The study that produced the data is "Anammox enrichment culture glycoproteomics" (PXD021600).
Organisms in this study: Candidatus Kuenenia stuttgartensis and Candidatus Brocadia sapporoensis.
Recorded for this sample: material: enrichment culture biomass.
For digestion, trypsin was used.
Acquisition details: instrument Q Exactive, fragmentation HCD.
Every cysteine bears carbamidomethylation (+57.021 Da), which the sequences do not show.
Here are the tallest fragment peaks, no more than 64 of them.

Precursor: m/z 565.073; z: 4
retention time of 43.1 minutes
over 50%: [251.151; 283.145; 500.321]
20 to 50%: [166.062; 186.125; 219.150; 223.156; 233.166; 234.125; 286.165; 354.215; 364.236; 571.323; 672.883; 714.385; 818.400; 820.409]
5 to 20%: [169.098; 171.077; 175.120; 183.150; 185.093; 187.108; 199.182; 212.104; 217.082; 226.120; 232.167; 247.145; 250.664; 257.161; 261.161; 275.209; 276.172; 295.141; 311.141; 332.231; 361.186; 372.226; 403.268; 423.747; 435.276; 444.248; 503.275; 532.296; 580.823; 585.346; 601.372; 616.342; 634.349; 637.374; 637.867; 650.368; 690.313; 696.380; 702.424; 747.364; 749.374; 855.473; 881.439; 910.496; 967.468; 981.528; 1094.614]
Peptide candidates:
  IHIAGFGPNRPIAPNTTPAGKK	99%
Modifications: none
Protein: Flagellar motor rotation protein MotB (MotB, Q1PZJ0)
Protein positions: 177-198
Residues whose order the peaks leave open: I1-H2, G5-G7, P8-R10, I12-A13, P14-N15
Ions assigned: 223.16 -> a2; 226.12 -> internal PAG; 250.66 -> y5++; 251.15 -> b2; 257.16 -> internal AGK; 275.21 -> y2; 332.23 -> y3; 354.22 -> internal PAGK; 364.24 -> b3; 403.27 -> y4; 435.28 -> b4; 500.32 -> y5; 532.30 -> b10++; 580.82 -> b11++; 601.37 -> y6; 672.88 -> b13++; 696.38 -> b7; 702.42 -> y7